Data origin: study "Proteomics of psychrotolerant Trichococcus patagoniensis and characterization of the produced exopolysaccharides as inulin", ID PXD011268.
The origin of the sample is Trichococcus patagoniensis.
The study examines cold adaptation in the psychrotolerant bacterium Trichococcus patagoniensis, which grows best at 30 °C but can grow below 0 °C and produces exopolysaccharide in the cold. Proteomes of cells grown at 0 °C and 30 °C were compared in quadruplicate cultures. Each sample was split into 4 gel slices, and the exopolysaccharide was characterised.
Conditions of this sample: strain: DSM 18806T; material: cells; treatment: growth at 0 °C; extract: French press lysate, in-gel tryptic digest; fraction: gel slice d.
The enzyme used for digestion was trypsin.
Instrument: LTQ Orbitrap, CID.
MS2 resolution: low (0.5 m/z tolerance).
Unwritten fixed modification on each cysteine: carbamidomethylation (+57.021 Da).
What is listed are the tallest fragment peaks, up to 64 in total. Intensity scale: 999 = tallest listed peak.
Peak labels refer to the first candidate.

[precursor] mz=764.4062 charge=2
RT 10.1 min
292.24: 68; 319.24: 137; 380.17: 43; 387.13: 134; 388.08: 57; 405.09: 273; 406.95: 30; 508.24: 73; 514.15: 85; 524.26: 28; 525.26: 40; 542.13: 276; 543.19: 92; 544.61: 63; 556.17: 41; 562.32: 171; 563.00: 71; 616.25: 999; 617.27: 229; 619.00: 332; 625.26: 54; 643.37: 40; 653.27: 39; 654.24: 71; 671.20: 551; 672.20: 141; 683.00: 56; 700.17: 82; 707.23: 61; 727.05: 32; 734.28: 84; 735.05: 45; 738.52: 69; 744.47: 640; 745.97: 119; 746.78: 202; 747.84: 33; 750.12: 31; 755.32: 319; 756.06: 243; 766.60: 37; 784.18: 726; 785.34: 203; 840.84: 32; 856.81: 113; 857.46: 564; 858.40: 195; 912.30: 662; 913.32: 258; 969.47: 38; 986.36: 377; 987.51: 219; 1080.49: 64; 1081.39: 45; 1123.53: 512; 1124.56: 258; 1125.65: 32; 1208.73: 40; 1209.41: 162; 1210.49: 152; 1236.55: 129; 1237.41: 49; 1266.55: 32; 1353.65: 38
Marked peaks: 292.24 b2; 319.24 y3; 387.13 b3-H2O; 405.09 b3; 514.15 a4; 524.26 b4-H2O; 525.26 b4-NH3; 542.13 b4; 543.19 b4 13C; 562.32 y10(2+); 616.25 y6; 617.27 y6 13C; 619.00 y11(2+); 643.37 a5; 653.27 b5-H2O; 654.24 b5-NH3; 671.20 b5; 672.20 b5 13C; 683.00 y12(2+); 744.47 y7; 755.32 p-H2O(2+); 784.18 b6; 785.34 b6 13C; 857.46 y8; 858.40 y8 13C; 912.30 b7; 913.32 b7 13C; 969.47 y9-NH3; 986.36 y9; 987.51 y9 13C; 1080.49 b9; 1081.39 b9 13C; 1123.53 y10; 1124.56 y10 13C; 1209.41 b10; 1210.49 b10 13C; 1236.55 y11; 1237.41 y11 13C; 1266.55 b11; 1353.65 b12
Match: M[Dioxidation]KLHELKPAEGSR
Conf.: very likely
Close rivals: none
Molecular formula: C64H110N20O21S; Mass error: +6.8 ppm; Explained intensity: 85%; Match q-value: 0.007; Protein: Large ribosomal subunit protein uL15 (rplO, A0A2T5IP64); Residues: 1-13; Precursor neutral mass: 1526.798 Da; Residues the ladder does not order: P8-A9